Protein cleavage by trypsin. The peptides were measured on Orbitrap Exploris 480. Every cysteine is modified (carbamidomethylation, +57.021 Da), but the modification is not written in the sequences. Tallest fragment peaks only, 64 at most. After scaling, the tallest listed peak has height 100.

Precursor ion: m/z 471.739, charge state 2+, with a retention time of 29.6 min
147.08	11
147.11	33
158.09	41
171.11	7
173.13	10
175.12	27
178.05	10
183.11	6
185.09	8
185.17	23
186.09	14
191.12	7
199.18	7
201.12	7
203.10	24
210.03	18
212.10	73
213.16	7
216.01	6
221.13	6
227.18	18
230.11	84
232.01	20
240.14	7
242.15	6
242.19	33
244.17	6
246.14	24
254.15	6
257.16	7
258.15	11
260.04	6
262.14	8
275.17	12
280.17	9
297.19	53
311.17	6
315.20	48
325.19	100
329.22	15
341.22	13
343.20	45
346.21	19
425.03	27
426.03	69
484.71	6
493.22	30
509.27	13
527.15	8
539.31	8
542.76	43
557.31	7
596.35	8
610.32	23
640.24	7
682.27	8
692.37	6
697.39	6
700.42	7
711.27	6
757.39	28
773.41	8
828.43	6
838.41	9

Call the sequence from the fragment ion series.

Precursor m/z = 471.739, charge = 2+, neutral mass = 941.463 Da.

y ions in order from the C-terminus, measured from water plus a proton (19.018):
y1 147.11: +128.09 = K
y2 275.17: +128.06 = Q
y3 346.21: +71.04 = A
y4 509.27: +163.06 = Y
y5 610.32: +101.05 = T
y6 757.39: +147.07 = F
y7 828.43: +71.04 = A
Between the last y ion and the whole peptide (MH+): 114.04 = N

NAFTYAQK is the matched peptide, and its calculated mass is 941.461 Da.

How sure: very high
Fragment annotation: y1 +K at 147.11, y2 +Q at 275.17, y3 +A at 346.21, y4 +Y at 509.27, y5 +T at 610.32, y6 +F at 757.39, y7 +A at 828.43, b2 +NA at 186.09, y2-H2O at 257.16, y2-NH3 at 258.15, a2 at 158.09